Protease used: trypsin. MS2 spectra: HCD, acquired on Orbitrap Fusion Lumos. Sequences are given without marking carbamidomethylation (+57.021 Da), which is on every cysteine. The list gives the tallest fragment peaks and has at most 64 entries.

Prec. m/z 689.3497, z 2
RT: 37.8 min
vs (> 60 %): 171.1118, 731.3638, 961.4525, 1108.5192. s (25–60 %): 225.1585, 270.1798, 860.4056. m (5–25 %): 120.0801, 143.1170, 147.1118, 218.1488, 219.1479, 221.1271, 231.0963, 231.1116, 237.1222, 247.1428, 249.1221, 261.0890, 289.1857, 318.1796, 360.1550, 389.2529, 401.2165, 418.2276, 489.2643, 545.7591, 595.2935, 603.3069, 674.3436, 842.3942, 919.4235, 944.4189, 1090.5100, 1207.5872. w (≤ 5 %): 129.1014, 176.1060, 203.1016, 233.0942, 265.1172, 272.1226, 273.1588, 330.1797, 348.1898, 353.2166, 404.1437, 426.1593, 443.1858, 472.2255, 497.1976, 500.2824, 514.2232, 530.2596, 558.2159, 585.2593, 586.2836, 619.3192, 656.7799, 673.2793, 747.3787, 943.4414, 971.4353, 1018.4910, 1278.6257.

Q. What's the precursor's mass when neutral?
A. Mass (neutral) 1376.685 Da, computed as (m/z − 1.00728) × 2.

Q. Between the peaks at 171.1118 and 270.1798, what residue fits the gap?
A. Taking the difference yields 99.0680, in agreement with valine (V), residue mass 99.0684.

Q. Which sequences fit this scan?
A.
#1 VAVFTQ(deam)GANAEAAK (0.99)

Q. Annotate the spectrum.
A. imm(F) 120.0801, y1-H2O 129.1014, a2 143.1170, y1 147.1118, b2 171.1118, internal-TQ(deam)-CO 203.1016, y2 218.1488, internal-VF-CO 219.1479, internal-FT-CO 221.1271, internal-TQ(deam) 231.0963, internal-FT-H2O 231.1116, internal-VF 247.1428, internal-FT 249.1221, b3 270.1798, internal-AEA 272.1226, y3 289.1857, internal-AVF 318.1796, internal-VFT-H2O 330.1797, internal-VFT 348.1898, y4 418.2276, y10-H2O^2+ 472.2255, y5 489.2643, b5-H2O 500.2824, y11-H2O^2+ 545.7591, y6-NH3 586.2836, y12-H2O^2+ 595.2935, y6 603.3069, y7 674.3436, y8 731.3638, y9-H2O 842.3942, y9 860.4056, b10-NH3 943.4414, y10-NH3 944.4189, y10 961.4525, y11-H2O 1090.5100, y11 1108.5192, y12 1207.5872, y13 1278.6257